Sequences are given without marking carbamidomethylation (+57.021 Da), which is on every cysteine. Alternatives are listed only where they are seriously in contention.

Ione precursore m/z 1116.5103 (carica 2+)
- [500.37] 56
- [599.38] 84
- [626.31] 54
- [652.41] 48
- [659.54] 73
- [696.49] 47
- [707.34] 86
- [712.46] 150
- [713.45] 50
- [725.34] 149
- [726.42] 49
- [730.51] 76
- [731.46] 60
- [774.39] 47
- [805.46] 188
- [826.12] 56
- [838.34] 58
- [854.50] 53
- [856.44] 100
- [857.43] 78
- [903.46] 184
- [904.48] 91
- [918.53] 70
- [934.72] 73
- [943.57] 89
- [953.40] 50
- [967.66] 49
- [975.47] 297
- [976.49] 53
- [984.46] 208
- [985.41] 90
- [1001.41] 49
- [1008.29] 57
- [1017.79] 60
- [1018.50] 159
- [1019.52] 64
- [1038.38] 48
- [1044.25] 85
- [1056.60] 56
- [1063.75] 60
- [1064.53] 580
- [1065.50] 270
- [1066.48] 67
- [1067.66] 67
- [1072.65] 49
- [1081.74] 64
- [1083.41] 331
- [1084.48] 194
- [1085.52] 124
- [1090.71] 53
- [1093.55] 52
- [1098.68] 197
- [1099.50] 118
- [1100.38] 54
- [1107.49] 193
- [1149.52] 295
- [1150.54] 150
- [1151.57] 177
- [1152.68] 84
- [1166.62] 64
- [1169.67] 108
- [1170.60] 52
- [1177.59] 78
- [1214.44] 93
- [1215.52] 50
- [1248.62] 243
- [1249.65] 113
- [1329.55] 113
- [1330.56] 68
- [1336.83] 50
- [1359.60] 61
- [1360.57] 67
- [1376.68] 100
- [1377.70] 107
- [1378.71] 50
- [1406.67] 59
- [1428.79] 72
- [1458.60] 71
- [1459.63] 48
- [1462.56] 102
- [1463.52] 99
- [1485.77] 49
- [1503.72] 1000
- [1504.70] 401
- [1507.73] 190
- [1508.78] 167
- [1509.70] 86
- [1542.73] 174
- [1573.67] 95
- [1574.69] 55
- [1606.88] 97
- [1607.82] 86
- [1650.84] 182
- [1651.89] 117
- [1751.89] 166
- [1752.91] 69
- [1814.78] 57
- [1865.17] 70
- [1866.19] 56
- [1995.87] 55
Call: HTEEEVMQVMDEDLQALSK [almost certain, 99%]
PTMs: none | Elemental formula: C92H150N24O36S2 | Explained intensity: 39% | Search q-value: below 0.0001 | Source protein: Failed axon connections-like protein (CGI_10004518, K1Q2C5) | Protein's organism: Magallana gigas | Precursor neutral mass: 2231.006 Da | Order not shown by the fragments: H1-E5, L14-Q15, L17-K19
Assignments: 659.54 y(6), 774.39 y(7), 903.46 y(8), 1018.50 y(9), 1149.52 y(10), 1248.62 y(11), 1376.68 y(12), 1507.73 y(13), 1606.88 y(14), 626.31 b(5), 725.34 b(6), 856.44 b(7), 984.46 b(8), 1083.41 b(9), 1214.44 b(10), 1329.55 b(11), 1458.60 b(12), 1573.67 b(13), 1814.78 b(15), 943.57 b(16)^2, 1001.41 y(9)-NH3, 1359.60 y(12)-NH3, 707.34 b(6)-H2O, 838.34 b(7)-H2O, 1107.49 precursor-H2O^2, 726.42 b(6) 13C, 904.48 y(8) 13C, 985.41 b(8) 13C, 1019.52 y(9) 13C, 1084.48 b(9) 13C, 1150.54 y(10) 13C, 1215.52 b(10) 13C, 1249.65 y(11) 13C, 1330.56 b(11) 13C, 1377.70 y(12) 13C, 1459.63 b(12) 13C, 1508.78 y(13) 13C, 1574.69 b(13) 13C, 1607.82 y(14) 13C

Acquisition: The sample originates from Magallana gigas. Conditions of this sample: material: gill mitochondria; extract: phosphoprotein-enriched mitochondrial proteins. Cleavage enzyme: trypsin. Fragment masses are of low resolution, good to about 0.5 m/z.